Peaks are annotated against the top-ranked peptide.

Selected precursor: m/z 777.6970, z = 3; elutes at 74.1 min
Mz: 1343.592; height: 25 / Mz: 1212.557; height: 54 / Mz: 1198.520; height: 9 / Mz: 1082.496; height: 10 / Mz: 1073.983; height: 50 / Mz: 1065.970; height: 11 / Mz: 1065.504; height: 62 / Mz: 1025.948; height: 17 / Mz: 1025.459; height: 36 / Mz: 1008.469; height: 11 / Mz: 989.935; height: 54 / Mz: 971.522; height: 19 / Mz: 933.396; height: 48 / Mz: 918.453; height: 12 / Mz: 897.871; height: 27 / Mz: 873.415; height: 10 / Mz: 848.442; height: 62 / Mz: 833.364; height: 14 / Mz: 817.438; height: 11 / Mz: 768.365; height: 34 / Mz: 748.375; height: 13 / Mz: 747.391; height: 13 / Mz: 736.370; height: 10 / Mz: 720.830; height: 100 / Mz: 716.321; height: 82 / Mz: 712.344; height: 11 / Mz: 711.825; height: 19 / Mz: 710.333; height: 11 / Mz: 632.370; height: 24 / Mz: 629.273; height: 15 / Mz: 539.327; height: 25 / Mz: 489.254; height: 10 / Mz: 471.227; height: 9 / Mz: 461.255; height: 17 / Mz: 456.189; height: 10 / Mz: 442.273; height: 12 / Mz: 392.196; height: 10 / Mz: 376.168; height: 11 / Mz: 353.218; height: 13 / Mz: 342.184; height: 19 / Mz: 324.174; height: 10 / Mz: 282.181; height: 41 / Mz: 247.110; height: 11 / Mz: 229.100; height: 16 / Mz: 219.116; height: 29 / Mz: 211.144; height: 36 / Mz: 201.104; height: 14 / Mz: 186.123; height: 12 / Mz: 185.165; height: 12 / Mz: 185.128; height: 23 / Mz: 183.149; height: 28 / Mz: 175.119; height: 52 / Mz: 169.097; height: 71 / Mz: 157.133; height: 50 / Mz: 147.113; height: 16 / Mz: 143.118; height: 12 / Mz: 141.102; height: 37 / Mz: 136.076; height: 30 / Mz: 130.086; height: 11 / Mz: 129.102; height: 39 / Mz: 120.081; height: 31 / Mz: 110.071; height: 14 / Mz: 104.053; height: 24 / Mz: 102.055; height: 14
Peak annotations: y_1 +K (147.113) | y_3 +MN (392.196) | y_6 +KTD (736.370) | y_7 +H (873.415) | y_14++ (897.871) | y_15++ +A (933.396) | y_16++ +L (989.935) | y_17++ +A (1025.459) | y_18++ +P (1073.983) | y_18+++ (716.321) | b_2 +AL (185.128) | b_3 +P (282.181) | b_4 +A (353.218) | y_1-H2O (129.102) | y_1-NH3 (130.086) | a_2 (157.133) | Imm-E (102.055) | Imm-M (104.053) | Imm-H (110.071) | Imm-F (120.081)
Candidate: ALPALAEEEEEEFHKTDMNK
Conf.: high, 99%
PTMs: none
Chemical formula: C100H155N25O37S
Precursor error: -1.9 ppm
Cleavages seen: 9 of 19
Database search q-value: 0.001
Protein's organism: Marchantia polymorpha
Neutral mass: 2330.069 Da
Residues whose order the peaks leave open: A1-L2, E7-F13, K15-D17, M18-N19

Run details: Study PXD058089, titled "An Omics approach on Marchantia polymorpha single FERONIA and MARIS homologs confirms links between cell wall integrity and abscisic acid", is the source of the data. This one is from Marchantia polymorpha. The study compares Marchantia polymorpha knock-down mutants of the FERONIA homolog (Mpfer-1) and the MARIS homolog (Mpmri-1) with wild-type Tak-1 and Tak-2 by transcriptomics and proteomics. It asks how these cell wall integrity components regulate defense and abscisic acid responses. The sample: run type: fraction series; material: thallus with rhizoids; pooled conditions: Tak-1, Tak-2, Mpfer-1, Mpmri-1; extract: strong cation exchange fractionation; fraction: SCX fraction 7. The proteins had been digested by trypsin. Note that the data were acquired on Q Exactive Plus with HCD fragmentation.